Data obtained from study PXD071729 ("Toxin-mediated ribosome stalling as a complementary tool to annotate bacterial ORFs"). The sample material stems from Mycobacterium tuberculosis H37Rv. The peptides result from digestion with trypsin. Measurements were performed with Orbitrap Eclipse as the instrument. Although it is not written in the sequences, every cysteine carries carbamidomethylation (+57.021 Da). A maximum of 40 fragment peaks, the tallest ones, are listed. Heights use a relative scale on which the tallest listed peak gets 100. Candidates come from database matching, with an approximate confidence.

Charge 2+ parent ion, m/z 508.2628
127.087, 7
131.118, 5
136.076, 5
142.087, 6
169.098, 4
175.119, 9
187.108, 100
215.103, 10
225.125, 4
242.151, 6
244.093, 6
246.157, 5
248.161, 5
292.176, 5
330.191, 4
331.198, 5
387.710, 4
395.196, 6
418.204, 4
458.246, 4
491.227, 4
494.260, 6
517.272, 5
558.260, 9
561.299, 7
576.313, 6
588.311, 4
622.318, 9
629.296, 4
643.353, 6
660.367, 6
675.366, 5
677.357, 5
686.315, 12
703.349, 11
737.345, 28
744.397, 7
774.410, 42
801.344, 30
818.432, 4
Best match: LAQDAVAGDR (strong, 90%)
Mass error: +1.6 ppm
Bond coverage: 4 of 9
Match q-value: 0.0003
Source protein: Pyruvate kinase (pyk, P9WKE5)
Observed mass: 1014.511 Da
Order not shown by the fragments: L1-D4, A7-D9
Marked peaks: 175.12 -> y1+; 418.20 -> y4+; 517.27 -> y5+; 588.31 -> y6+; 686.32 -> y7-NH3+
Looks chimeric with: DVDGAYM[+15.9949]TK (2+), giving 215.10 -> b2+; 248.16 -> y2+; 395.20 -> y3+; 558.26 -> y4+; 629.30 -> y5+; 801.34 -> y7+